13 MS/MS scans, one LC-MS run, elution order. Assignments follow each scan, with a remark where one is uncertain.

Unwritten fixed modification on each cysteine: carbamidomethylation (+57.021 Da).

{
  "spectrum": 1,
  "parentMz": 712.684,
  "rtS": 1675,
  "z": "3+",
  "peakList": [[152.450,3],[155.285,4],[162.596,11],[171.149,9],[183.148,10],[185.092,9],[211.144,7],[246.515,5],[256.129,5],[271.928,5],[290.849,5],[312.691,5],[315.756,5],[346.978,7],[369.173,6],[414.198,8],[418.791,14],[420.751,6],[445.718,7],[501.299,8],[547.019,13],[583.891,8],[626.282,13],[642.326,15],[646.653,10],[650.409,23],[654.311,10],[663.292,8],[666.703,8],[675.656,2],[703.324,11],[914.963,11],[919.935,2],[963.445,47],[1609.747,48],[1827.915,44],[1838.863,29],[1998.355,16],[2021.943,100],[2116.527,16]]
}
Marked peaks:
183.148: a2
211.144: b2
256.129: internal-PSA
414.198: internal-PSAAS
501.299: y4
919.935: y16(2+)
963.445: y17(2+)
1609.747: y13
1827.915: y17-H3PO4
1838.863: y16
Top hit: LPSAASPMHTS[Phospho]PLHQPEKK
P(correct): 40%
Alternatives: LPSAASPMHT[Phospho]SPLHQPEKK [10%]; LPSAAS[Phospho]PMHTSPLHQPEKK [10%]; something else [40%]
Too few site-determining ions to place the modification firmly.

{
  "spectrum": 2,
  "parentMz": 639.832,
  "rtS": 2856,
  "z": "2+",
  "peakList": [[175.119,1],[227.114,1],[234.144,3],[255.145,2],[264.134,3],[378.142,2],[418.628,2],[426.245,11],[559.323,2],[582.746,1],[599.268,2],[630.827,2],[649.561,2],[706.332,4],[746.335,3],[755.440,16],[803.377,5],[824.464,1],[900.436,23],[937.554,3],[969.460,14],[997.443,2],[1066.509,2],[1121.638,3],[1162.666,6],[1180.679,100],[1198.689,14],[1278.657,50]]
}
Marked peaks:
175.119: y1
227.114: b2-NH3
255.145: y2-NH3
426.245: b4-H3PO4
559.323: y5
630.827: precursor-H2O(2+)
755.440: y7
824.464: y8-H3PO4
937.554: y9-H3PO4
1278.657: precursor
Top hit: SRLS[Phospho]PVSSLPR
P(correct): 90%
Backbone bonds with an ion: 3 of 10
Source protein: RNA-binding protein 4.1 isoform X1 (rbm4.1, A0A6P6KJ68)
Residues: 391-401

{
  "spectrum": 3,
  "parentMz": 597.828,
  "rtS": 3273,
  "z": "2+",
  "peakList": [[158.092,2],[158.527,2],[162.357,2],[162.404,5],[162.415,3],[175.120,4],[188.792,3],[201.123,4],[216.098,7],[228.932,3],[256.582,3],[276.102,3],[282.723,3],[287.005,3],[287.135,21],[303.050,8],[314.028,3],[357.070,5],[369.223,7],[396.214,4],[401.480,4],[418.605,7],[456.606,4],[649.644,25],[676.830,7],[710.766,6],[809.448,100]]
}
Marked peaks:
158.092: y1-NH3
175.120: y1
216.098: b3
287.135: b4
369.223: y3
809.448: y7
Top hit: SGAAVPTLEPPR
P(correct): 90%
Backbone bonds with an ion: 5 of 11
Source protein: Clathrin coat assembly protein AP180 (LOC113048505, A0A6P6K4V3)
Residues: 312-323

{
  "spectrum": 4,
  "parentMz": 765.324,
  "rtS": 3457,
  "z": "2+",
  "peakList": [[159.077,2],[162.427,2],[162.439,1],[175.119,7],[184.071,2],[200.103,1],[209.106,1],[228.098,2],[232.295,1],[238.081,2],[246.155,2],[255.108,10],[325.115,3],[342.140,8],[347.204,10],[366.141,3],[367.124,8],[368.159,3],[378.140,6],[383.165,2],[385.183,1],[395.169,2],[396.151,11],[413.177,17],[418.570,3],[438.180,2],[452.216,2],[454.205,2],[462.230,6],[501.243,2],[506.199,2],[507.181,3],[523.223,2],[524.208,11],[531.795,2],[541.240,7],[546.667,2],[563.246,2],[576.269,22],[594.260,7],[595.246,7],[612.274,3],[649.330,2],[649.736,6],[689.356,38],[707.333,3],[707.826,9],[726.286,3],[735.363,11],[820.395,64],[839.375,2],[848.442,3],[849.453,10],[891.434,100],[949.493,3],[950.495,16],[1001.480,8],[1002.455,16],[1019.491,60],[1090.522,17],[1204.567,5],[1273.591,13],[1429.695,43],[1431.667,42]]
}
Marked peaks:
159.077: b2
175.119: y1
200.103: internal-AQ
228.098: b3-H3PO4
246.155: y2
342.140: b4-H3PO4
347.204: y3
385.183: internal-NAQA
413.177: b5-H3PO4
462.230: y4
501.243: y9-H2O(2+)
541.240: b6-H3PO4
576.269: y5
612.274: b7-H3PO4
689.356: y6
820.395: y7
891.434: y8
1001.480: y9-H2O
1002.455: y9-NH3
1019.491: y9
1090.522: y10
1204.567: y11
1273.591: y12-H3PO4
Top hit: TGS[Phospho]NAQAMLNDTAR
P(correct): 98%
Backbone bonds with an ion: 12 of 13
Source protein: FXYD domain-containing ion transport regulator (fxyd3, A0A6P6R0H7)
Residues: 72-85

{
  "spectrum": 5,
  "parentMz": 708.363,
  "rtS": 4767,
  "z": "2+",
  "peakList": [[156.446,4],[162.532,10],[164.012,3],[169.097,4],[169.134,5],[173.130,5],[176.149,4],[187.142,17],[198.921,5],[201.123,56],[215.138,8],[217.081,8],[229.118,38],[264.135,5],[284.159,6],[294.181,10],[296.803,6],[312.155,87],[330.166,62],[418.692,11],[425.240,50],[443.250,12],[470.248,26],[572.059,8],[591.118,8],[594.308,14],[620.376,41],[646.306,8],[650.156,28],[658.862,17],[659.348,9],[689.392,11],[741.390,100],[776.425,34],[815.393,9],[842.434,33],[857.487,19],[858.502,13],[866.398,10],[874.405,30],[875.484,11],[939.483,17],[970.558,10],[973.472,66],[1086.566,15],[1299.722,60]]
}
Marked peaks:
187.142: internal-LT-CO
201.123: a2
215.138: internal-LT
229.118: b2
294.181: y2
312.155: b3-H2O
330.166: b3
425.240: b4-H2O
443.250: b4
594.308: y10(2+)
620.376: y5
689.392: y6-H3PO4
776.425: y7-H3PO4
874.405: y7
973.472: y8
1086.566: y9
Top hit: DLTIVSS[Phospho]PTKFK
P(correct): 90%
Alternatives: DLTIVS[Phospho]SPTKFK [5%]
Too few site-determining ions to place the modification firmly.
Backbone bonds with an ion: 6 of 11
Source protein: Protein AHNAK2 (LOC113057207, A0A6P6L6M2)
Residues: 2461-2472

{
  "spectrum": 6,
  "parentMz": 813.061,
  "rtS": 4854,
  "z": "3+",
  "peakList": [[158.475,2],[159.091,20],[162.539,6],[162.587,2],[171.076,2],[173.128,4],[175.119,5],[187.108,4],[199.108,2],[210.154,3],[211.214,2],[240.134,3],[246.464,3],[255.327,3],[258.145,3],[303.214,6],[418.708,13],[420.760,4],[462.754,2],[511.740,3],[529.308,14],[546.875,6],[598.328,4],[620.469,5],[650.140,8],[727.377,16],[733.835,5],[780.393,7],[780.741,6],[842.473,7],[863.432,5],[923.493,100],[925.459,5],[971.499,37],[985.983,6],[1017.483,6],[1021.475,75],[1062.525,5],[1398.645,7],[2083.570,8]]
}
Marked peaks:
159.091: imm. W
175.119: y1
240.134: b2-H2O
258.145: b2
303.214: y2
529.308: y4
598.328: y5-H3PO4
727.377: y6-H3PO4
733.835: y12(2+)
780.393: precursor-H3PO4(3+)
842.473: b8
923.493: y8-H3PO4
971.499: b9
1021.475: y8
Top hit: KEDVIGTVEWSTAPVES[Phospho]PEKR
P(correct): 90%
Backbone bonds with an ion: 7 of 20
Source protein: Glucocorticoid modulatory element-binding protein 1-like (LOC113068337, A0A6P6MJC6)
Residues: 205-225

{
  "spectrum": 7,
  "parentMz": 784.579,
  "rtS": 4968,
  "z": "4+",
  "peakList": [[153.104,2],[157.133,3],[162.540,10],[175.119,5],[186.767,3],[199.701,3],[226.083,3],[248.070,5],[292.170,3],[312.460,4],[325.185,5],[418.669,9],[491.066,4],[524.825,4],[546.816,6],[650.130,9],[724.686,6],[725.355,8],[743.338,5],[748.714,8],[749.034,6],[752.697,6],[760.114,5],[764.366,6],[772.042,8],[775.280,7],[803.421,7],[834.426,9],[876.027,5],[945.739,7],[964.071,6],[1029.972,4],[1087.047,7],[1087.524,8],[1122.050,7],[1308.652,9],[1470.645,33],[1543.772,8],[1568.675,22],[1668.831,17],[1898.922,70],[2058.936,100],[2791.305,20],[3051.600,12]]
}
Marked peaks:
175.119: y1
248.070: b2
724.686: y18(3+)
772.042: y20(3+)
803.421: y6
834.426: y13(2+)
1029.972: y17(2+)
1122.050: y19(2+)
1898.922: y16
2058.936: y17
Top hit: SCS[Phospho]EDYAALCGSSWADKVHQHQSLYR
P(correct): 55%
Alternatives: SCSEDY[Phospho]AALCGSSWADKVHQHQSLYR [30%]; something else [15%]
Too few site-determining ions to place the modification firmly.
Source protein: Ankyrin repeat domain-containing protein 34A-like (LOC113059622, A0A6P6LH81)
Residues: 301-326

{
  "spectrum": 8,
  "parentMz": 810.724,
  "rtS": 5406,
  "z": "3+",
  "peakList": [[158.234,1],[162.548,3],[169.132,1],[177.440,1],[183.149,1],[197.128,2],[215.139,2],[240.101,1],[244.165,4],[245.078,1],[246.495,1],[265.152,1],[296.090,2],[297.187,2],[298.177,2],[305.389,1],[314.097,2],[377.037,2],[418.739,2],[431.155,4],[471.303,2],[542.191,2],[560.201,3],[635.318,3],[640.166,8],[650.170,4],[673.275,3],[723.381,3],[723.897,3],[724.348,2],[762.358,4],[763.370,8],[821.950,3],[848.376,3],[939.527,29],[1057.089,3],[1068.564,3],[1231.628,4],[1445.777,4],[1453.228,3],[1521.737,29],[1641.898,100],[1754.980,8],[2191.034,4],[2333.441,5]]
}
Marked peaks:
169.132: internal-PV-CO
197.128: internal-PV
215.139: internal-TL
245.078: b2
298.177: internal-PVT
314.097: b3-H3PO4
471.303: y4
723.381: y12(2+)
939.527: y8
1068.564: y9
1231.628: y10
1445.777: y12
1641.898: y14
1754.980: y15
Top hit: EDS[Phospho]YTLPVTLYEPNEKPAKR
P(correct): 65%
Alternatives: EDSY[Phospho]TLPVTLYEPNEKPAKR [20%]; something else [15%]
Too few site-determining ions to place the modification firmly.

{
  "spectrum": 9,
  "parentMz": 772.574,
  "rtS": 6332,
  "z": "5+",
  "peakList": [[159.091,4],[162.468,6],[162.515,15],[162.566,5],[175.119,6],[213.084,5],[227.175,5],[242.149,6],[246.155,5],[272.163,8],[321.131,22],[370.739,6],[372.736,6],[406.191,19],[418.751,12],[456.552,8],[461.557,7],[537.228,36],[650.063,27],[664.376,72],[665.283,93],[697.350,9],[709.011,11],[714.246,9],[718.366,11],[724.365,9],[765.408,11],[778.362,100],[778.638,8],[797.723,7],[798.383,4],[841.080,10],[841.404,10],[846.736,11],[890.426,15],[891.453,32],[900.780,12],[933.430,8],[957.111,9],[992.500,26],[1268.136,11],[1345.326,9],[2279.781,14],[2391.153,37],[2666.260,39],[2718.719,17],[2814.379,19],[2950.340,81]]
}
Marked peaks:
175.119: y1
227.175: internal-LI
242.149: internal-IQ
246.155: y2
406.191: y3
537.228: y4
665.283: y5
697.350: b6-NH3
778.362: y6
846.736: b21(3+)
891.453: y7
992.500: y8
2391.153: b20-H2O
2950.340: b25-H2O
Top hit: YDKPPLRPHLYPQHS[Phospho]VDLATEEEATLIQMCAR
P(correct): 40%
Alternatives: YDKPPLRPHLY[Phospho]PQHSVDLATEEEATLIQMCAR [30%]; YDKPPLRPHLYPQHSVDLAT[Phospho]EEEATLIQMCAR [15%]; something else [15%]
Too few site-determining ions to place the modification firmly.

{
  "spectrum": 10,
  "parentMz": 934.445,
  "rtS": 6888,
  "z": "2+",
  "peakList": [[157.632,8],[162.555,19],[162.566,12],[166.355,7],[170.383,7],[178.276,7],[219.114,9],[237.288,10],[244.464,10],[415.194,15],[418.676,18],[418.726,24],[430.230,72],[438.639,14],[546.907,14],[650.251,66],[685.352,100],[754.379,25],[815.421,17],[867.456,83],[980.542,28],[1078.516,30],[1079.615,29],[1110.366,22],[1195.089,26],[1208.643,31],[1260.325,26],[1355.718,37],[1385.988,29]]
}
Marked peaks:
219.114: internal-AF
415.194: b5
430.230: y4
685.352: y7
754.379: y8-H3PO4
867.456: y9-H3PO4
980.542: y10-H3PO4
1078.516: y10
1079.615: y11-H3PO4
1208.643: y12-H3PO4
1355.718: y13-H3PO4
Top hit: ASGQAFEVILS[Phospho]PSAPDAK
P(correct): 90%
Backbone bonds with an ion: 4 of 17
Source protein: Stathmin (LOC113116145, A0A6P6R2A7)
Residues: 16-33

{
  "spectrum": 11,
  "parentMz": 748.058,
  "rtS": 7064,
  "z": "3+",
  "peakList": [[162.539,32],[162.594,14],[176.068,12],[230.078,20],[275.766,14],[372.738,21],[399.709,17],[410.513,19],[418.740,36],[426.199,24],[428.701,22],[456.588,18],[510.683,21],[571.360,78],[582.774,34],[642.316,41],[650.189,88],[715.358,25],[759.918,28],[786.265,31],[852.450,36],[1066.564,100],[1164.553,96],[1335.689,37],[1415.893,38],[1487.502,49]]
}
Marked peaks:
571.360: y5
582.774: y10(2+)
642.316: b6
852.450: b8
1066.564: y10-H3PO4
1164.553: y10
Top hit: QASLNQPIILPNQSS[Phospho]PVLSR
P(correct): 45%
Alternatives: QASLNQPIILPNQS[Phospho]SPVLSR [15%]; something else [40%]
Too few site-determining ions to place the modification firmly.

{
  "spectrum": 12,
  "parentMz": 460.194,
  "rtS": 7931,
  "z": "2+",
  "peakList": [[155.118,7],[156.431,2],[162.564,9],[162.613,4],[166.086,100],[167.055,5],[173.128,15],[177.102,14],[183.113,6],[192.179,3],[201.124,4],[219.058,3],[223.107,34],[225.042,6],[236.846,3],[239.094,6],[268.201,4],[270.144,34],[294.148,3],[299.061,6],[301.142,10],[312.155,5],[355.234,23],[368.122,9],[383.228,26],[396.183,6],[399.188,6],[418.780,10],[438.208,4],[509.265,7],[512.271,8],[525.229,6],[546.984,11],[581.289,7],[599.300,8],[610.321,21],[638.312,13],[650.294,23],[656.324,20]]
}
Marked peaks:
166.086: y1
173.128: a2
183.113: b2-H2O
201.124: b2
223.107: y2
270.144: b3-H3PO4
368.122: b3
599.300: b6-H3PO4
656.324: b7-H3PO4
Top hit: SLS[Phospho]VETGF
P(correct): 70%
Alternatives: S[Phospho]LSVETGF [25%]
Too few site-determining ions to place the modification firmly.

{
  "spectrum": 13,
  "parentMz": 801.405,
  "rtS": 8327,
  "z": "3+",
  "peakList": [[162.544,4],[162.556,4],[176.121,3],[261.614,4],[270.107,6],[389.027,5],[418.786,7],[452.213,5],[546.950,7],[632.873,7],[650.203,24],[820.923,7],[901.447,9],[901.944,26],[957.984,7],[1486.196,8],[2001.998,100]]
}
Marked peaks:
270.107: b3-H2O
632.873: y11(2+)
901.447: y15(2+)
957.984: y16(2+)
2001.998: y17
Top hit: ESAISLCDFDLRPPTPIDLSR
P(correct): 60%
Alternatives: something else [40%]

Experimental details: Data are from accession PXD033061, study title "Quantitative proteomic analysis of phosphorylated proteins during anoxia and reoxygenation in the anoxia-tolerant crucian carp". This sample is of Carassius carassius origin. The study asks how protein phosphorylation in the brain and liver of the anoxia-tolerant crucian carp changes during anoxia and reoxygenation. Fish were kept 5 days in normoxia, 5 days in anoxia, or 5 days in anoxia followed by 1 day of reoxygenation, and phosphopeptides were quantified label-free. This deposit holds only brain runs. Sample conditions: material: brain; extract: phosphopeptides (TiO2 enrichment). Proteins were proteolysed with trypsin. Instrument | Q Exactive.